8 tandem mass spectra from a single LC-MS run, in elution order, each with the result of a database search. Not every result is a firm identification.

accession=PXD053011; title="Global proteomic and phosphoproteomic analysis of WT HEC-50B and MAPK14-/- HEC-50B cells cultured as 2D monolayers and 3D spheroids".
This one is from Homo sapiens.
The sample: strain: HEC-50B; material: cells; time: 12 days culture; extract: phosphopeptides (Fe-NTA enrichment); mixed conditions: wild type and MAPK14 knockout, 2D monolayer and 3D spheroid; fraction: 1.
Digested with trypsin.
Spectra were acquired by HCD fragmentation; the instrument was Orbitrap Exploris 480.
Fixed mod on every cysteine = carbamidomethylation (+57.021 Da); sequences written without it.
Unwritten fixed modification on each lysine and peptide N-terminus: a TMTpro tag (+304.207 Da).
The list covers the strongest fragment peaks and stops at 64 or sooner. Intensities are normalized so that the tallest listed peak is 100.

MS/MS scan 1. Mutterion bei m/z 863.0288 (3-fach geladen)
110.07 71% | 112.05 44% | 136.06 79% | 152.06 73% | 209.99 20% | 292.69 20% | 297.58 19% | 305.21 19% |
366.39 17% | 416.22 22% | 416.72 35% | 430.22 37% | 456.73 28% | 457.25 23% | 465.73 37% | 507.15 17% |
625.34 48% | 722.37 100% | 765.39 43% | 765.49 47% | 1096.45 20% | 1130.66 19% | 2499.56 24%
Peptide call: TSGGDHAPDS[+79.9663]PSGENS[+79.9663]PAPQGR isolated at M+2, probability 50%; alternatively TSGGDHAPDSPS[+79.9663]GENS[+79.9663]PAPQGR isolated at M+2, probability 5%
Same sequence; the site is what is uncertain.
Ions assigned for the first candidate: 110.07 is immonium H, 305.21 is whole tag, 430.22 is b6²⁺, 456.73 is b7-H2O²⁺, 457.25 is y4, 465.73 is b7²⁺, 625.34 is y6, 722.37 is b5

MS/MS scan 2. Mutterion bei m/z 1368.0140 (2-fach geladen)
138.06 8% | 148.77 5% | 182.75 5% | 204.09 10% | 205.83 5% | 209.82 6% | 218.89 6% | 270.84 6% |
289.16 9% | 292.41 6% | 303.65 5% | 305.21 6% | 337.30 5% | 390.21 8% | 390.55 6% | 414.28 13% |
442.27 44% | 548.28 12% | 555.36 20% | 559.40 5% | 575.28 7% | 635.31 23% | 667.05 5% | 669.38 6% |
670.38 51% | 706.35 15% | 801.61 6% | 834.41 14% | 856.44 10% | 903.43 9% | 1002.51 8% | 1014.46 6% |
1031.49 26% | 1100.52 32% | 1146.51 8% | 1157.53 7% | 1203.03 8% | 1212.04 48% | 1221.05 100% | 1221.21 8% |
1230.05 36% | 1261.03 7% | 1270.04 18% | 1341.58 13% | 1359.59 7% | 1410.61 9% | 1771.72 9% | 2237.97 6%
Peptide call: HLDGEEDGS[+79.9663]S[+79.9663]DQS[+79.9663]QASGTTGGR, probability 98%
Error: +0.6 ppm
Matched intensity: 44%
Ions assigned: 289.16 is y3, 305.21 is whole tag, 390.21 is y4, 414.28 is a1, 442.27 is b1, 548.28 is y6, 555.36 is b2, 635.31 is y7, 670.38 is b3, 706.35 is y8, 834.41 is y9, 856.44 is b5, 903.43 is y10-H3PO4, 1031.49 is y11-H3PO4, 1100.52 is b7, 1146.51 is y12-H3PO4, 1157.53 is b8

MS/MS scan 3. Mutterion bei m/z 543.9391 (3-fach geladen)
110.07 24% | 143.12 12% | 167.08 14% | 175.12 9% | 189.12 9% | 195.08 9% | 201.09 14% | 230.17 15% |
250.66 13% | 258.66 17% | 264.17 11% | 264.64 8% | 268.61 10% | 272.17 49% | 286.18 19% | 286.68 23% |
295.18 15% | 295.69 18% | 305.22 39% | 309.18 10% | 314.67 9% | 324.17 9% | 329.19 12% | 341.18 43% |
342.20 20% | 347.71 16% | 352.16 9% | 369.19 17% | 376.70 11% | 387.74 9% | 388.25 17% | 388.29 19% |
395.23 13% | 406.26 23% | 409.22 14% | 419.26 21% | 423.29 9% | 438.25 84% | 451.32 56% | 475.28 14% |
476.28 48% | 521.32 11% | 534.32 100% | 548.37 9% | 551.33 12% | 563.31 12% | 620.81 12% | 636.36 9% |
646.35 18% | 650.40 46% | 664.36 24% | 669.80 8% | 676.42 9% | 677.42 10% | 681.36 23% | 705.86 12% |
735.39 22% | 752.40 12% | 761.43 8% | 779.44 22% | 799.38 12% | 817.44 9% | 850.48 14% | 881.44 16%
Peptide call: TQM[+15.9949]AEVLPS[+79.9663]PR isolated at M+1, probability 99%
Matched intensity: 38%
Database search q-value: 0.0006
Ions assigned: 175.12 is y1, 268.61 is y4²⁺, 272.17 is y2, 305.22 is whole tag, 406.26 is b1, 438.25 is y4-H3PO4, 534.32 is b2, 551.33 is y5-H3PO4, 650.40 is y6-H3PO4, 681.36 is b3, 752.40 is b4, 779.44 is y7-H3PO4, 817.44 is b5-CH4SO, 850.48 is y8-H3PO4, 881.44 is b5

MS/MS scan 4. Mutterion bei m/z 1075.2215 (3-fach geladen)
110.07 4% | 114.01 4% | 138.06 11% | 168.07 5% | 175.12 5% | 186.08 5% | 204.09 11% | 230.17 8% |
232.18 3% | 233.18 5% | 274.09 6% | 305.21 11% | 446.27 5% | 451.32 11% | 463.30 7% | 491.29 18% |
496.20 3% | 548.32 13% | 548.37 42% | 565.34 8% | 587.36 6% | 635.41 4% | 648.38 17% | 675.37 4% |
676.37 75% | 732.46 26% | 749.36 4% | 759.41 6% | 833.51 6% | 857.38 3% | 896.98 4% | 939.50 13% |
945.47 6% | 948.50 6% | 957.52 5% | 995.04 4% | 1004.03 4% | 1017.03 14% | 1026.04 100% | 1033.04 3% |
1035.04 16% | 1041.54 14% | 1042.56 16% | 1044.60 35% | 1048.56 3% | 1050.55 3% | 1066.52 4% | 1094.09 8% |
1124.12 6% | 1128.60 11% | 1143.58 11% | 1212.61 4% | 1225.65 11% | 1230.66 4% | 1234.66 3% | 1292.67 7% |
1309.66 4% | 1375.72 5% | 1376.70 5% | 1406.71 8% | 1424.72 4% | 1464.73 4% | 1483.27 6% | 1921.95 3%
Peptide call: WGQPPS[+79.9663]PTPVPRPPDADPNTPSPK, probability 70%; alternatively WGQPPSPT[+79.9663]PVPRPPDADPNTPSPK, probability 25%
Same sequence; the site is what is uncertain.
Ions assigned for the first candidate: 305.21 is whole tag, 451.32 is y1, 463.30 is a1, 491.29 is b1, 496.20 is internal-PPDAD, 548.32 is b2, 548.37 is y2, 635.41 is y3, 648.38 is a3, 676.37 is b3, 732.46 is y4, 833.51 is y5, 896.98 is y14²⁺, 939.50 is b6-H3PO4, 948.50 is b15-H3PO4²⁺, 995.04 is y16²⁺, 1041.54 is b17-H3PO4²⁺, 1042.56 is p-H3PO4³⁺, 1044.60 is y7, 1094.09 is y18²⁺, 1128.60 is y19-H3PO4²⁺, 1225.65 is y21-H3PO4²⁺, 1230.66 is y9, 1234.66 is b9-H3PO4, 1424.72 is y11-H2O

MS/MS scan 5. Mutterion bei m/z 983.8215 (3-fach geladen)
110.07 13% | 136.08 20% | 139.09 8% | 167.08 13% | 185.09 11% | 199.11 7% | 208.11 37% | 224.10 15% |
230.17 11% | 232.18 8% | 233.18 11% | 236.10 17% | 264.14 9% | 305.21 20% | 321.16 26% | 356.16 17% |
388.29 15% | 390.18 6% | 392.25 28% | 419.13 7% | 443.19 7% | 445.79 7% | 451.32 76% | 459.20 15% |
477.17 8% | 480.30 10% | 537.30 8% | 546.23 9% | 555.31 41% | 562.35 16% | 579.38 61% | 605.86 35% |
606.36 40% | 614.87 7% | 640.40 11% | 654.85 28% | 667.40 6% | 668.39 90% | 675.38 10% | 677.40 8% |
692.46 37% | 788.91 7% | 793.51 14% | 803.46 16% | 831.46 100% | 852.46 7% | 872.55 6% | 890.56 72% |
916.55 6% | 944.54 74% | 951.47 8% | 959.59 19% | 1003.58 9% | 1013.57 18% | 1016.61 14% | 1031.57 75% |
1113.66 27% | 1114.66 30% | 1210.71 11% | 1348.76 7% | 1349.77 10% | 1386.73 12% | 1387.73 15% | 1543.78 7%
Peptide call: SYLYLSPSGNSS[+79.9663]PPGS[+79.9663]PTLQK isolated at M+1, probability 85%; alternatively SYLYLSPSGNS[+79.9663]SPPGS[+79.9663]PTLQK isolated at M+1, probability 10%
Same sequence; the site is what is uncertain.
Matched intensity: 79%
Ions assigned for the first candidate: 136.08 is immonium Y, 167.08 is internal-SP-H2O, 185.09 is internal-SP, 199.11 is internal-PT, 305.21 is whole tag, 356.16 is internal-PSGN, 392.25 is b1, 419.13 is internal-S[+79.9663]PPG, 443.19 is internal-PSGNS, 445.79 is y5²⁺, 451.32 is y1, 480.30 is y6-H3PO4²⁺, 537.30 is b2-H2O, 555.31 is b2, 562.35 is y2-NH3, 579.38 is y2, 605.86 is y9-H3PO4²⁺, 606.36 is y9-H3PO4²⁺ 13C, 640.40 is a3, 654.85 is y9²⁺, 668.39 is b3, 692.46 is y3, 793.51 is y4, 803.46 is a4, 831.46 is b4, 872.55 is y5-H2O, 890.56 is y5, 944.54 is b5, 959.59 is y6-H3PO4, 1003.58 is a6, 1013.57 is b6-H2O, 1016.61 is y7-H3PO4, 1031.57 is b6, 1113.66 is y8-H3PO4, 1114.66 is y8-H3PO4 13C, 1210.71 is y9-H3PO4, 1386.73 is b10, 1387.73 is b10 13C

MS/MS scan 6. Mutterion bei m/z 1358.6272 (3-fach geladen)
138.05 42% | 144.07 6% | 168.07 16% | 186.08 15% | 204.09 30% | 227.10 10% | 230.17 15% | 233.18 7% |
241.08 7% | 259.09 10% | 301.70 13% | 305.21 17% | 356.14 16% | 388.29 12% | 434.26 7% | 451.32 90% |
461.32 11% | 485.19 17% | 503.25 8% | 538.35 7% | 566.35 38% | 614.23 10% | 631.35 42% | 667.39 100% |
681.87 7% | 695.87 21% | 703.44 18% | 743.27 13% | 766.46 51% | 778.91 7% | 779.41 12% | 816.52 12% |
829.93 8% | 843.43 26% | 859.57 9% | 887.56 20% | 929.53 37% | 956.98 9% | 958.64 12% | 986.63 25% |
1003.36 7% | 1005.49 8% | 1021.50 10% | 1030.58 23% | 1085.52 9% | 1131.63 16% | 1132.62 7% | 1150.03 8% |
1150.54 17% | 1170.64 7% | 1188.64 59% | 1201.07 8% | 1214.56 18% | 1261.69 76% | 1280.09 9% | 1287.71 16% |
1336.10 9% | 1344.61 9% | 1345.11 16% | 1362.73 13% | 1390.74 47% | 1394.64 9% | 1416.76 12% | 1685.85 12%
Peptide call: RLELAVCDEPS[+79.9663]EPEEEEEMEVGTTYVTDK isolated at M+1, probability 99%
Matched intensity: 79%
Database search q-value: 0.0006
Ions assigned: 227.10 is internal-EP, 241.08 is internal-EE-H2O, 259.09 is internal-EE, 305.21 is whole tag, 356.14 is internal-EPE, 451.32 is y1, 461.32 is b1, 485.19 is internal-EPEE, 566.35 is y2, 614.23 is internal-PEEEE, 631.35 is b8²⁺, 667.39 is y3, 695.87 is b9²⁺, 703.44 is b3, 743.27 is internal-PEEEEE, 766.46 is y4, 778.91 is b11-H3PO4²⁺, 779.41 is b11-H3PO4²⁺ 13C, 816.52 is b4, 843.43 is b12-H3PO4²⁺, 859.57 is a5, 887.56 is b5, 929.53 is y5, 958.64 is a6, 986.63 is b6, 1030.58 is y6, 1085.52 is b16-H3PO4²⁺, 1131.63 is y7, 1150.03 is b17-H3PO4²⁺, 1150.54 is b17-H3PO4²⁺ 13C, 1170.64 is y8-H2O, 1188.64 is y8, 1214.56 is b18-H3PO4²⁺, 1261.69 is b8, 1280.09 is b19-H3PO4²⁺, 1287.71 is y9, 1344.61 is b20-H3PO4²⁺, 1345.11 is b20-H3PO4²⁺ 13C, 1362.73 is a9, 1390.74 is b9, 1416.76 is y10, 1685.85 is b12-H3PO4

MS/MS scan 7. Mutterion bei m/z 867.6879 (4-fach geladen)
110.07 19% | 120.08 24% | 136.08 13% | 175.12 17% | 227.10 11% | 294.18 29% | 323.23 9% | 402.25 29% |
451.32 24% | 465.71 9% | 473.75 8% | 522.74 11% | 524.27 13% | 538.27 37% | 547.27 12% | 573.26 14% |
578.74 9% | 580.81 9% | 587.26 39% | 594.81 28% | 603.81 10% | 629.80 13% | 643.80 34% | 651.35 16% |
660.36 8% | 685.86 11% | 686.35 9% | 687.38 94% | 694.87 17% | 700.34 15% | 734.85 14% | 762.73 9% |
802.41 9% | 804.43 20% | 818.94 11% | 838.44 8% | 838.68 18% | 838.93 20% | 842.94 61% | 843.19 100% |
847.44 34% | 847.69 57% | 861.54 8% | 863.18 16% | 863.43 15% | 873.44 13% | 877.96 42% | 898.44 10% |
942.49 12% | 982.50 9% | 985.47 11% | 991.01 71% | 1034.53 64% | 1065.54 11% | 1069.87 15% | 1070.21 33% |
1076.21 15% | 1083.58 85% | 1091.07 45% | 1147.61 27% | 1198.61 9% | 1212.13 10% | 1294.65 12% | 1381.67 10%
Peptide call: RGS[+79.9663]MNNELLSPEFGPVRDPLADGVEGLGR isolated at M+1, probability 99%
Matched intensity: 71%
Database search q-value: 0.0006
Ions assigned: 120.08 is immonium F, 175.12 is y1, 227.10 is internal-PE, 294.18 is b3-H3PO4²⁺, 402.25 is y4, 465.71 is b5²⁺, 473.75 is b6-H3PO4²⁺, 522.74 is b6²⁺, 538.27 is b7-H3PO4²⁺, 578.74 is b7-NH3²⁺, 587.26 is b7²⁺, 594.81 is b8-H3PO4²⁺, 643.80 is b8²⁺, 651.35 is b9-H3PO4²⁺, 687.38 is y7, 694.87 is b10-H3PO4²⁺, 700.34 is b9²⁺, 734.85 is b10-H2O²⁺, 802.41 is y8, 804.43 is y16²⁺, 842.94 is p-H3PO4⁴⁺, 843.19 is p-H3PO4⁴⁺ 13C, 863.18 is p-NH3⁴⁺, 863.43 is p-NH3⁴⁺ 13C, 873.44 is y9, 877.96 is y17²⁺, 942.49 is y18²⁺, 982.50 is y19-NH3²⁺, 991.01 is y19²⁺, 1034.53 is y20²⁺, 1083.58 is y11, 1091.07 is y21²⁺, 1147.61 is y22²⁺, 1198.61 is y12, 1212.13 is y23²⁺, 1381.67 is b9-H2O

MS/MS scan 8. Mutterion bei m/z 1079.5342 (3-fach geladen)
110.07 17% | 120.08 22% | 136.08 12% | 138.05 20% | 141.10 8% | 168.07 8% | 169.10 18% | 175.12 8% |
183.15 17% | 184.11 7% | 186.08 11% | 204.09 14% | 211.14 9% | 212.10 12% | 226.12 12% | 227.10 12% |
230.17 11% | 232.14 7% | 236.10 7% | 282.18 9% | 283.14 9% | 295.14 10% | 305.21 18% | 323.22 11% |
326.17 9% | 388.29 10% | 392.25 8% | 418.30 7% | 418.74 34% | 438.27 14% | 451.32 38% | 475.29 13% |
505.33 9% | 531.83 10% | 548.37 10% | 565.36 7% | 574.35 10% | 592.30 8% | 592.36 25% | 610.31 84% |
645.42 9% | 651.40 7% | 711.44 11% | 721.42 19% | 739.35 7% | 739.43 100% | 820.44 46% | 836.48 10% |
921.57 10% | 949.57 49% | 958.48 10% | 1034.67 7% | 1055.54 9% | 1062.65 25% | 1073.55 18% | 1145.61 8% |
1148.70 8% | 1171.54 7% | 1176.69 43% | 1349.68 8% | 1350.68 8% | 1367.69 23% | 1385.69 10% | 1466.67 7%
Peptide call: SLSFPILNPALS[+79.9663]QPSQPSS[+79.9663]PLPGSHGR isolated at M+1, probability 75%; alternatively SLSFPILNPALS[+79.9663]QPSQPS[+79.9663]SPLPGSHGR isolated at M+1, probability 10%; alternatively SLSFPILNPALSQPS[+79.9663]QPSS[+79.9663]PLPGSHGR isolated at M+1, probability 10%
Same sequence; the site is what is uncertain.
Ions assigned for the first candidate: 110.07 is immonium H, 120.08 is immonium F, 141.10 is internal-PA-CO, 169.10 is internal-PA, 175.12 is y1, 183.15 is internal-PI-CO, 184.11 is internal-NP-CO, 211.14 is internal-PI, 212.10 is internal-NP, 226.12 is internal-QP, 232.14 is y2, 282.18 is internal-PAL, 283.14 is internal-NPA, 305.21 is whole tag, 392.25 is b1, 438.27 is internal-PILN, 505.33 is b2, 574.35 is b3-H2O, 592.36 is b3, 610.31 is y6, 711.44 is a4, 721.42 is b4-H2O, 739.43 is b4, 820.44 is y8, 836.48 is b5, 921.57 is a6, 949.57 is b6, 1062.65 is b7, 1073.55 is y11-H3PO4, 1148.70 is a8, 1176.69 is b8, 1385.69 is y14-H3PO4